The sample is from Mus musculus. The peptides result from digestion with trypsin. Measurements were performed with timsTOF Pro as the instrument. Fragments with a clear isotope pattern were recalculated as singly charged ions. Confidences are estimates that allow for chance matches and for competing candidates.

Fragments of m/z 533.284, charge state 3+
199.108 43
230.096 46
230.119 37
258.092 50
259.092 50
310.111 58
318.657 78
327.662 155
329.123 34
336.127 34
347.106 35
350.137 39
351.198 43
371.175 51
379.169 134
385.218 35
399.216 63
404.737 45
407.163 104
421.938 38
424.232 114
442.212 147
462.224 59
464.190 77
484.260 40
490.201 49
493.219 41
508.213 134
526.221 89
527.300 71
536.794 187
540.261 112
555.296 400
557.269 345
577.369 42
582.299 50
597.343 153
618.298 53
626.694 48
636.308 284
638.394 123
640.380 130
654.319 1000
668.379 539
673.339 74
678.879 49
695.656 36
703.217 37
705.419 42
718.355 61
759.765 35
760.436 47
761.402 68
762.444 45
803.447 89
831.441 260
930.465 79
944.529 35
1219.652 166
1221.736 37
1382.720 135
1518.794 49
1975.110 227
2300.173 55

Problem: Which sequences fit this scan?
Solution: APC(+57.02)ILIYIPDGHTK
Reliability: 98%

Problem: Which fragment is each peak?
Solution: [(385.22, "y3"), (557.27, "y5"), (654.32, "y6"), (327.66, "y6++"), (930.47, "y8"), (329.12, "b3"), (442.21, "b4"), (555.30, "b5"), (668.38, "b6"), (831.44, "b7"), (944.53, "b8"), (424.23, "y4-H2O"), (636.31, "y6-H2O"), (318.66, "y6-H2O++"), (527.30, "a5"), (640.38, "a6"), (803.45, "a7"), (230.10, "internal PC(+57.02)-CO"), (258.09, "internal PC(+57.02)"), (310.11, "internal DGH"), (371.18, "internal PC(+57.02)I"), (407.16, "internal PDGH"), (484.26, "internal PC(+57.02)IL"), (508.21, "internal PDGHT"), (597.34, "internal PC(+57.02)ILI")]

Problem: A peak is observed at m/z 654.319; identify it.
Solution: What appears at m/z 654.319 is y6, namely the last 6 residues (PDGHTK), charge 1+.